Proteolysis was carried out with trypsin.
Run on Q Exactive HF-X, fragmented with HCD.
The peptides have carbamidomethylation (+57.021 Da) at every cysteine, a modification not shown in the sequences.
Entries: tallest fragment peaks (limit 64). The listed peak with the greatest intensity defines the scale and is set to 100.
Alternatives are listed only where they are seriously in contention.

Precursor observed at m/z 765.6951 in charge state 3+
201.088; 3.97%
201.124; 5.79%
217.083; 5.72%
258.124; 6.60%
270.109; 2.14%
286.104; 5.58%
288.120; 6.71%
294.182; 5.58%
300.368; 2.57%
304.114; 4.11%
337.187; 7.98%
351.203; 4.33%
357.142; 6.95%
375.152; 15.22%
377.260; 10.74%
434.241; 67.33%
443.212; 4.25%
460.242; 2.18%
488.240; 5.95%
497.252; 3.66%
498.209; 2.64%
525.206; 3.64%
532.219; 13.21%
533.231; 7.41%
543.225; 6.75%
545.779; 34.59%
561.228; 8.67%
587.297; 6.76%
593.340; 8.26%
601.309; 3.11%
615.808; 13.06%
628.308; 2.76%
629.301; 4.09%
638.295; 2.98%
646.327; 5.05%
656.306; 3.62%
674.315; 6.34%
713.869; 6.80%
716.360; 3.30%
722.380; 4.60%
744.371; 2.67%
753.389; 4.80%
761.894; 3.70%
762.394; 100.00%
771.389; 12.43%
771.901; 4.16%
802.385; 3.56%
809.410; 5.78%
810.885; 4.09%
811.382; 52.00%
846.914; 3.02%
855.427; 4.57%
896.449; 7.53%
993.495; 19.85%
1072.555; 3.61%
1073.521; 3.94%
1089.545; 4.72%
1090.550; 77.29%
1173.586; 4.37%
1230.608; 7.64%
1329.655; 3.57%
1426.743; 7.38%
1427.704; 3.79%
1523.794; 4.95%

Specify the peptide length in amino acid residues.
21 amino acid residues.

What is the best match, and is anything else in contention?
- ISSEAWPPVGT(ph)PPSSESEPVR(+6) - near certain, 99%

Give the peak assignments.
762.394  y15-H3PO4++
1090.550  y10
811.382  y15++
545.779  y10++
993.495  y9
375.152  int(SSEA)
532.219  int(PPVGT(ph))
615.808  y12-H3PO4++
377.260  y3
593.340  y5
1230.608  y12-H3PO4
896.449  y8
1426.743  y14-H3PO4
713.869  y14-H3PO4++
587.297  y11-H3PO4++
288.120  int(SEA)
258.124  int(AW)
674.315  b6
488.240  b5
201.124  b2
809.410  y7
217.083  int(SE)
294.182  int(PPV)
286.104  int(SSE-H2O)
1523.794  y15-H3PO4
722.380  y6
855.427  y16-H3PO4++
1173.586  y11-H3PO4
351.203  int(PPVG)
304.114  int(SSE)
201.088  int(EA)
1073.521  y10-NH3
497.252  y9++
656.306  b6-H2O
802.385  y15-H2O++
460.242  a5
270.109  int(SEA-H2O)

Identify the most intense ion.
It is y15-H3PO4++ at m/z 762.394: the last 15 residues (PPVGTPPSSESEPVR), charge 2+ after loss of phosphoric acid.